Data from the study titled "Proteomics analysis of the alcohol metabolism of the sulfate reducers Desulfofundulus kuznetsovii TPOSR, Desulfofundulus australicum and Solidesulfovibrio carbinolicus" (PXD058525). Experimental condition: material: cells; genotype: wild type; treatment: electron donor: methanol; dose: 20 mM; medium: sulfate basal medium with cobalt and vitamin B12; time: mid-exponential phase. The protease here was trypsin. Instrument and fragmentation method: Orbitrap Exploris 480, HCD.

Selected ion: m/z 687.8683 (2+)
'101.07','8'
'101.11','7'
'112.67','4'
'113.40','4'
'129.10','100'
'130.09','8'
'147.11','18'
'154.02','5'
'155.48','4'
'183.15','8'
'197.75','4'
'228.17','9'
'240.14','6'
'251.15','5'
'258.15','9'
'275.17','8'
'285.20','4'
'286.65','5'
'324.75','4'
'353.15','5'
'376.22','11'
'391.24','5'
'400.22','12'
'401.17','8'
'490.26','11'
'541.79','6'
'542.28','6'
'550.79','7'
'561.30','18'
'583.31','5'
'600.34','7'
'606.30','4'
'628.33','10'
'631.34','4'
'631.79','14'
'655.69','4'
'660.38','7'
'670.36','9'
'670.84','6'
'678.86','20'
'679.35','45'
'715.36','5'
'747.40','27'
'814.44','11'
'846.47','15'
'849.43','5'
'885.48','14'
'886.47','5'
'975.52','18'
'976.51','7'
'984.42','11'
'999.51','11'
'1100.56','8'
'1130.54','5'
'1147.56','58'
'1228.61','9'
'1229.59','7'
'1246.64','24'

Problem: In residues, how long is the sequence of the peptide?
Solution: Length: 13 residues.

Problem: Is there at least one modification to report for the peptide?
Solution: No modifications to list.

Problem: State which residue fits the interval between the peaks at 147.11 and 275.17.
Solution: The residue matching the gap of 128.06 is glutamine (Q), residue mass 128.06.

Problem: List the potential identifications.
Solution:
1. KVGDEVSVANTQK (prob. 99%)

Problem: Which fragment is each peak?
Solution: 147.11 [y1] | 275.17 [y2] | 376.22 [y3] | 490.26 [y4] | 561.30 [y5] | 660.38 [y6] | 747.40 [y7] | 846.47 [y8] | 975.52 [y9] | 1147.56 [y11] | 1246.64 [y12] | 228.17 [b2] | 285.20 [b3] | 400.22 [b4] | 628.33 [b6] | 715.36 [b7] | 814.44 [b8] | 885.48 [b9] | 999.51 [b10] | 1100.56 [b11] | 550.79 [b11^2] | 1228.61 [b12] | 129.10 [y1-18] | 130.09 [y1-17] | 258.15 [y2-17] | 1130.54 [y11-17] | 1229.59 [y12-17] | 541.79 [b11-18^2] | 542.28 [b11-17^2] | 606.30 [b12-17^2] | 101.11 [a1] | 600.34 [a6] | 678.86 [precursor-18^2] | 679.35 [precursor-17^2] | 401.17 [int VGDE] | 101.07 [immonium Q]

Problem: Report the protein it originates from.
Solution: Tetratricopeptide repeat-containing protein (C3Y92_06690, A0A4P6HP73, Solidesulfovibrio carbinolicus), residues 170 to 182.